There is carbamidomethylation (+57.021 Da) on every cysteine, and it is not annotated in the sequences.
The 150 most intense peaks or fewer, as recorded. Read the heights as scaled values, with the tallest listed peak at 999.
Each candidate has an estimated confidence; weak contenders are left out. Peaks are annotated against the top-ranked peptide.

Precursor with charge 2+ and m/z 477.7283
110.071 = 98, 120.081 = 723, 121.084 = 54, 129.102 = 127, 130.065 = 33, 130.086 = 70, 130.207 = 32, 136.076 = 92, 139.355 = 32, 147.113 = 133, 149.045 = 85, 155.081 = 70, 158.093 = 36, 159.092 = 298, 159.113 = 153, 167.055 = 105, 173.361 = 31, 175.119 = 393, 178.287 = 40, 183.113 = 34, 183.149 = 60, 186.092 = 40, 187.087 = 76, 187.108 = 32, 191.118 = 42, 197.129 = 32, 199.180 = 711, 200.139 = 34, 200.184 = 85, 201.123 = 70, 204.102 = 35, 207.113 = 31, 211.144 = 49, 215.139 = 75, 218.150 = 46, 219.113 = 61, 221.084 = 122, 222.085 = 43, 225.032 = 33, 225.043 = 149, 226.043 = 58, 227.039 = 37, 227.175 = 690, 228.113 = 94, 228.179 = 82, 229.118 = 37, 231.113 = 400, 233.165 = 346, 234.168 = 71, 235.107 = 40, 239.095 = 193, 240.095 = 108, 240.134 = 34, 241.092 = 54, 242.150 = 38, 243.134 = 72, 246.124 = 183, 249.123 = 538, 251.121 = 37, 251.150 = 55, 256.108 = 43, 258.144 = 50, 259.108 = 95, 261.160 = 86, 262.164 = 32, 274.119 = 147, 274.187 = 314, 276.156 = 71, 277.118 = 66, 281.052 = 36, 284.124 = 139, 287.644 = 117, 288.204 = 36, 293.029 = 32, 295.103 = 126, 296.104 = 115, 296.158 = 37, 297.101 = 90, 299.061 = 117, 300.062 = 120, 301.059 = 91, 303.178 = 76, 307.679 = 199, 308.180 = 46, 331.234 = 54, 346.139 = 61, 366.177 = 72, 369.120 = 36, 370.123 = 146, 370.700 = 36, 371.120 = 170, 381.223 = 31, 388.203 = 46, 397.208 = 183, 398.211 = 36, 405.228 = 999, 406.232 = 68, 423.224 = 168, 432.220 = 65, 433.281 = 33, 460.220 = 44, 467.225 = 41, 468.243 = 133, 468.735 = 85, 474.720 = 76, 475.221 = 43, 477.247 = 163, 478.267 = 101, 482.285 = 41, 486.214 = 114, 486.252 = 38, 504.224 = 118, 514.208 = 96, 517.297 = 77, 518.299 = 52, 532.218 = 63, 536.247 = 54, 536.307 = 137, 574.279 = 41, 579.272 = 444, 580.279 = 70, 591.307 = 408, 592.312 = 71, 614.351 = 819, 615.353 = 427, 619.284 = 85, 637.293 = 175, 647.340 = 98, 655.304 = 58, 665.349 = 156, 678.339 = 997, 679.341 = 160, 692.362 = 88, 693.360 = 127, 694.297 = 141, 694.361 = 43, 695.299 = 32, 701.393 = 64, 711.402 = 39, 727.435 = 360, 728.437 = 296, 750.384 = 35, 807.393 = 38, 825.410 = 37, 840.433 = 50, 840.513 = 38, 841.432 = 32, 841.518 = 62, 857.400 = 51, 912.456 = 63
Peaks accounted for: 175.12 (y1+), 274.19 (y2+), 405.23 (y3+), 591.31 (y4+), 296.16 (y4++), 678.34 (y5+), 825.41 (y6+), 277.12 (b2+), 158.09 (y1-NH3+), 388.20 (y3-NH3+), 574.28 (y4-NH3+), 287.64 (y4-NH3++), 807.39 (y6-H2O+), 259.11 (b2-H2O+), 346.14 (b3-H2O+), 532.22 (b4-H2O+), 249.12 (a2+), 504.22 (int(SWMV)), 120.08 (Imm-F), 159.09 (Imm-W), 121.08 (Imm-F iso1), 406.23 (y3+ iso1), 592.31 (y4+ iso1), 679.34 (y5+ iso1)
Rank 1: EFSWMVR
Confidence: 99%
Other possibilities: none found
PTMs: none
Elemental formula: C44H63N11O11S
Explained intensity: 30%
Backbone bonds with an ion: 6 of 6
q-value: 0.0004
Protein's organism: Homo sapiens
Neutral mass: 953.442 Da

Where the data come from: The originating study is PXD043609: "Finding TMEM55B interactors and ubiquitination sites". Organism of origin: Homo sapiens. Sample conditions: strain: U2OS; material: cells; genotype: overexpression of TMEM55B-GFP; extract: GFP immunoprecipitation, gel bands. Digestion protease: trypsin. Fragmentation: HCD; instrument: Orbitrap Fusion Lumos.